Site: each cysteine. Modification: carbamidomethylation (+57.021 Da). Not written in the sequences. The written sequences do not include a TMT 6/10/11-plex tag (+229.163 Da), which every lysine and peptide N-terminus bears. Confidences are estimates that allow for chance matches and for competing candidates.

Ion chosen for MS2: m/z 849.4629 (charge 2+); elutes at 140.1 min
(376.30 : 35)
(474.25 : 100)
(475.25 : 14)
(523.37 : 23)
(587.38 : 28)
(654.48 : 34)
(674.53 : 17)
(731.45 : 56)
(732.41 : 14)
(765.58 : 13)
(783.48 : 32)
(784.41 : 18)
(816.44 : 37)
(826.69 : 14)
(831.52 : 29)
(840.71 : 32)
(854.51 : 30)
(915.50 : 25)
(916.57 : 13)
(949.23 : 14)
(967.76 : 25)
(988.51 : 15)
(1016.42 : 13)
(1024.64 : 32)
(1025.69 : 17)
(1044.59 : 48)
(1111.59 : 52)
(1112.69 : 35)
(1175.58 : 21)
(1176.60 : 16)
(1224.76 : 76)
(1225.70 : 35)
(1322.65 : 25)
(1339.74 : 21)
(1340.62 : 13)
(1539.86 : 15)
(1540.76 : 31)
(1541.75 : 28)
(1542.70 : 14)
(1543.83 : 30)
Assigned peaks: y1 (376.30), b2 (474.25), b2+i (475.25), y2 (523.37), b3 (587.38), y3 (654.48), b4 (674.53), b5 (731.45), b5+i (732.41), y4 (783.48), y4+i (784.41), parent-H2O^2 (840.71), y5 (854.51), b7 (915.50), b7+i (916.57), y6 (967.76), y7 (1024.64), y7+i (1025.69), b8 (1044.59), y8 (1111.59), y8+i (1112.69), b9 (1175.58), b9+i (1176.60), y9 (1224.76), y9+i (1225.70), b10 (1322.65), y10 (1339.74), y10+i (1340.62)
Possible sequences:
  EDLSGIAEMFK: 0.99
Modifications: only the fixed ones
Calculated mass: 1696.9112 Da
Precursor error: +0.1 ppm
Bond coverage: 10 of 10
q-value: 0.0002
From protein: Proliferation marker protein Ki-67 (MKI67, P46013)
Position in protein: 750-760

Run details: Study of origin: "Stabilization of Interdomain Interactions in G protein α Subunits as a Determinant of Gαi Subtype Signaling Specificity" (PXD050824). Sample origin: Homo sapiens. The protein sample was treated with trypsin for digestion. Measured on Orbitrap Fusion (CID). MS2 resolution: low (0.5 m/z tolerance).